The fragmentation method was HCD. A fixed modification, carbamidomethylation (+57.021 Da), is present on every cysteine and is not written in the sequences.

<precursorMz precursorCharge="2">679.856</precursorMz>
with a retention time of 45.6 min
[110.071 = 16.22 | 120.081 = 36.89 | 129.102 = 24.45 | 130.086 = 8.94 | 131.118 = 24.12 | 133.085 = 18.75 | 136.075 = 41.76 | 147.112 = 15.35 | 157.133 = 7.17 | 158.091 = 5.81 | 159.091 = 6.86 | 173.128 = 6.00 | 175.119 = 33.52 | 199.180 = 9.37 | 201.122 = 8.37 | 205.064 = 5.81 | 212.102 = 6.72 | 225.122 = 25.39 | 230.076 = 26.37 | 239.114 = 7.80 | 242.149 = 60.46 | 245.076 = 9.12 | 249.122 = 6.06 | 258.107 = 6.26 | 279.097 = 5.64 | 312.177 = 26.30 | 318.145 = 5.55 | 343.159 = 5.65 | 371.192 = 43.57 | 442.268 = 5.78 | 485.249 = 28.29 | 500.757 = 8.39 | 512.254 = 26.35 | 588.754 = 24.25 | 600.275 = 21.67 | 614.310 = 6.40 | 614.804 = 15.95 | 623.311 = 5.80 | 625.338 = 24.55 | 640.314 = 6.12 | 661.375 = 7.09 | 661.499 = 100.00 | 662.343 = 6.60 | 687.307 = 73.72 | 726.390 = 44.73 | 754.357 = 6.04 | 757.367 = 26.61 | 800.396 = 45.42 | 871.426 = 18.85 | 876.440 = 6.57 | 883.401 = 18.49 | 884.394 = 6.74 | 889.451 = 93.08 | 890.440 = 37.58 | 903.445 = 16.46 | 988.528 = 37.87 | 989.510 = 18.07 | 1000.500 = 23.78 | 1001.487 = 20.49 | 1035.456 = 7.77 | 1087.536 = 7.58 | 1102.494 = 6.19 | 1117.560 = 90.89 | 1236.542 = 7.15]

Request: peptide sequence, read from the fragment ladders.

Neutral precursor mass: 1357.697 Da, from m/z 679.856 at charge 2+.

y series | from C-terminus | start H2O + H+ (19.018):
y1 175.119: +156.101 = R
y2 312.177: +137.058 = H
y4 512.254: +200.077 = perhaps A + E (order unknown)
y5 625.338: +113.084 = L/I
y6 726.390: +101.052 = T
y7 889.451: +163.061 = Y
y8 988.528: +99.077 = V
y9 1117.560: +129.032 = E
How far from the last y ion to MH+? 241.14 = perhaps L/I + Q (order unknown)

b ladder (N-terminus first), start = proton (1.007):
b2 242.149: +241.142 = perhaps L/I + Q (order unknown)
b3 371.192: +129.043 = E

Combined: <241.142>EVYTL<200.077>HR. These steps give only the mass of each gap. Read L as L or I.

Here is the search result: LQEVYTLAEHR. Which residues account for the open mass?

241.142 = LQ (calculated 241.143)
200.077 = AE (calculated 200.080)
Total: 1357.699 Da calculated, 1357.697 Da from the precursor.

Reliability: high, 99%
Explained peaks: 110.071 -> Imm-H | 136.075 -> Imm-Y | 158.091 -> y1-NH3 | 175.119 -> y1 | 225.122 -> b2-NH3 | 242.149 -> b2 | 258.107 -> int QE | 312.177 -> y2 | 371.192 -> b3 | 512.254 -> y4 | 614.310 -> y10-H2O 2+ | 614.804 -> y10-NH3 2+ | 623.311 -> y10 2+ | 625.338 -> y5 | 726.390 -> y6 | 871.426 -> y7-H2O | 889.451 -> y7 | 988.528 -> y8 | 1117.560 -> y9